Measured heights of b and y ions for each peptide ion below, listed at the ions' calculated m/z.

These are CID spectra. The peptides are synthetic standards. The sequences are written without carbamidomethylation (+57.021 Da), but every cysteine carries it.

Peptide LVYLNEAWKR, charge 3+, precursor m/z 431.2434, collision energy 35
175.119/0.001 (y1);213.160/0.078 (b2);245.150/0.001 (y3^2);280.669/0.001 (y4^2);303.214/0.001 (y2);
345.190/0.001 (y5^2);376.223/0.006 (b3);402.212/0.014 (y6^2);458.754/0.034 (y7^2);489.293/0.002 (y3);
489.307/0.002 (b4);540.285/1.000 (y8^2);559.306/0.001 (b9^2);560.330/0.002 (y4);589.819/0.049 (y9^2);
603.350/0.001 (b5);689.373/0.001 (y5);732.393/0.001 (b6);803.416/0.001 (y6);803.430/0.001 (b7)

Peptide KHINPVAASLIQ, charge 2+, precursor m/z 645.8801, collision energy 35
260.160/0.102 (y2);266.161/0.016 (b2);345.208/0.016 (b6^2);373.245/0.024 (y3);379.245/0.035 (b3);
416.245/0.045 (b8^2);459.761/0.058 (b9^2);460.277/0.071 (y4);493.288/0.061 (b4);516.303/0.159 (b10^2);
531.314/0.069 (y5);572.846/1.000 (b11^2);581.833/0.176 (y11^2);590.341/0.045 (b5);602.351/0.118 (y6);
689.409/0.082 (b6);701.419/0.050 (y7);760.446/0.094 (b7);798.472/0.123 (y8);831.484/0.137 (b8);
912.515/0.039 (y9);918.516/0.107 (b9);1025.599/0.011 (y10);1031.600/0.271 (b10);1144.684/0.440 (b11);
1162.658/0.019 (y11)

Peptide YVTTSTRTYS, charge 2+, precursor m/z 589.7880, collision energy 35
263.139/0.310 (b2);269.113/0.057 (y2);314.158/0.001 (y5^2);364.187/0.113 (b3);370.161/0.022 (y3);
405.211/0.004 (b7^2);408.198/0.006 (y7^2);455.735/0.021 (b8^2);458.722/0.160 (y8^2);465.234/0.033 (b4);
508.256/0.018 (y9^2);526.262/0.150 (y4);537.267/0.560 (b9^2);552.266/0.098 (b5);627.310/0.279 (y5);
653.314/0.030 (b6);714.342/0.238 (y6);809.415/0.106 (b7);815.389/0.218 (y7);910.463/0.139 (b8);
916.437/1.000 (y8);1015.505/0.017 (y9);1073.526/0.022 (b9)

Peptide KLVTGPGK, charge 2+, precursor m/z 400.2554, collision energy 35
147.113/0.056 (y1);204.134/0.001 (y2);230.132/0.005 (y5^2);242.186/0.371 (b2);250.166/0.002 (b5^2);
279.666/0.013 (y6^2);298.692/0.007 (b6^2);301.187/0.005 (y3);327.203/0.015 (b7^2);336.208/0.014 (y7^2);
341.255/0.013 (b3);358.208/0.006 (y4);442.302/0.006 (b4);459.256/0.004 (y5);499.324/0.004 (b5);
558.325/1.000 (y6);596.377/0.003 (b6);653.398/0.072 (b7);671.409/0.034 (y7)

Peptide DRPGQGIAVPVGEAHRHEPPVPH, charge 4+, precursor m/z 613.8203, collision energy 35
185.098/0.001 (b3^2);225.129/0.001 (y4^2);253.130/0.017 (y2);271.473/0.001 (y7^3);272.135/0.006 (b2);
273.655/0.005 (y5^2);277.638/0.001 (b5^2);306.148/0.005 (b6^2);323.507/0.001 (y8^3);338.177/0.001 (y6^2);
352.198/0.001 (y3);362.690/0.036 (b7^2);369.188/0.001 (b3);369.193/0.001 (y9^3);392.872/0.002 (y10^3);
398.209/0.086 (b8^2);406.706/0.002 (y7^2);426.210/0.006 (b4);447.743/0.161 (b9^2);454.894/0.005 (y12^3);
484.757/0.004 (y8^2);495.592/0.001 (b15^3);496.270/0.017 (b10^2);520.267/0.489 (y14^3);546.303/0.067 (y5);
547.625/0.021 (b16^3);553.286/0.026 (y9^2);553.290/0.026 (y15^3);554.268/0.048 (b5);574.315/0.002 (b12^2);
576.969/0.026 (y16^3);588.805/0.008 (y10^2);593.312/0.008 (b17^3);633.671/0.003 (y18^3);636.326/0.085 (b18^3);
638.836/0.003 (b13^2);668.677/0.005 (b19^3);674.354/0.003 (b14^2);675.346/0.004 (y6);676.357/0.001 (y19^3);
681.837/0.062 (y12^2);695.364/0.002 (y20^3);701.028/0.001 (b20^3);724.374/0.037 (b7);727.715/0.011 (y21^3);
731.371/0.035 (y13^2);734.051/0.086 (b21^3);742.884/0.002 (b15^2);779.897/1.000 (y14^2);795.411/0.121 (b8);
812.405/0.002 (y7);820.934/0.004 (b16^2);829.432/0.056 (y15^2);864.950/0.119 (y16^2);889.464/0.003 (b17^2);
894.479/0.117 (b9);921.492/0.002 (y17^2);950.003/0.005 (y18^2);953.985/0.011 (b18^2);968.506/0.001 (y8);
991.532/0.001 (b10);1002.512/0.001 (b19^2);1042.543/0.001 (y20^2);1090.600/0.001 (b11);1100.572/0.001 (b21^2);
1105.565/0.001 (y9);1147.622/0.001 (b12);1169.120/0.001 (y22^2);1176.602/0.001 (y10);1276.664/0.001 (b13);
1347.702/0.001 (b14);1362.666/0.001 (y12)

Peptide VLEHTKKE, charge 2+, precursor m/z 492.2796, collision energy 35
148.060/0.051 (y1);213.160/0.238 (b2);240.134/0.019 (b4^2);253.153/0.015 (y4^2);276.155/0.191 (y2);
290.658/0.012 (b5^2);321.682/0.056 (y5^2);342.202/0.086 (b3);386.203/0.439 (y6^2);404.250/0.149 (y3);
418.753/1.000 (b7^2);442.745/0.483 (y7^2);479.261/0.247 (b4);505.298/0.163 (y4);580.309/0.157 (b5);
642.357/0.396 (y5);708.404/0.267 (b6);771.400/0.420 (y6);836.499/0.163 (b7);884.484/0.030 (y7)